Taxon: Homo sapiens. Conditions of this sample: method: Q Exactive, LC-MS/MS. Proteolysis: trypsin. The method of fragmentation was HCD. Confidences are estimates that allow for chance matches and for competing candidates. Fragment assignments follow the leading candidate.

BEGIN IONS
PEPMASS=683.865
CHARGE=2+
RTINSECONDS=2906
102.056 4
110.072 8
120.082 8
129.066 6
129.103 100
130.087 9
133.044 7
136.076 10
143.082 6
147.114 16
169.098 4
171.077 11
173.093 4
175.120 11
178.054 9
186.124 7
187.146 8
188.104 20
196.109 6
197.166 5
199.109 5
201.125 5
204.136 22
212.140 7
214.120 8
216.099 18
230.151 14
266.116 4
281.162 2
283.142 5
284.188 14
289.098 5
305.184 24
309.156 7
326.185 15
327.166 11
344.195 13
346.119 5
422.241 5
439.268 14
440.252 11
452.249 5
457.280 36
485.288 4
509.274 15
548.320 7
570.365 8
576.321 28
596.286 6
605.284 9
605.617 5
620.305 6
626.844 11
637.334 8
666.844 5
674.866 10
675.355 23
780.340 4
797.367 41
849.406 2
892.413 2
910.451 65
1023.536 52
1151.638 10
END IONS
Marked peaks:
147.114 → y(1) +K
204.136 → y(2) +G
305.184 → y(3) +T
452.249 → y(4) +F
509.274 → y(5) +G
637.334 → y(6) +Q
797.367 → y(7) +C(cam)
910.451 → y(8) +I
1023.536 → y(9) +I
1151.638 → y(10) +K
576.321 → y(10)++
626.844 → y(11)++ +T
216.099 → b(2) +NT
344.195 → b(3) +K
457.280 → b(4) +I
570.365 → b(5) +I
129.103 → y(1)-H2O
130.087 → y(1)-NH3
186.124 → y(2)-H2O
620.305 → y(6)-NH3
780.340 → y(7)-NH3
326.185 → b(3)-H2O
327.166 → b(3)-NH3
439.268 → b(4)-H2O
440.252 → b(4)-NH3
188.104 → a(2)
674.866 → precursor-H2O++
675.355 → precursor-NH3++
212.140 → int TK-H2O
230.151 → int TK
289.098 → int C(cam)Q
346.119 → int C(cam)QG
120.082 → immonium F
133.044 → immonium C(cam)
Proposed peptide: NTKIIC(cam)QGFTGK (prob. 99%)
Modifications: carbamidomethylation on C6
Calculated monoisotopic mass: 1365.7075 Da
Intensity explained: 77%
Bond coverage: 11 of 11
Neutral mass: 1365.715 Da
Residues whose order the peaks leave open: none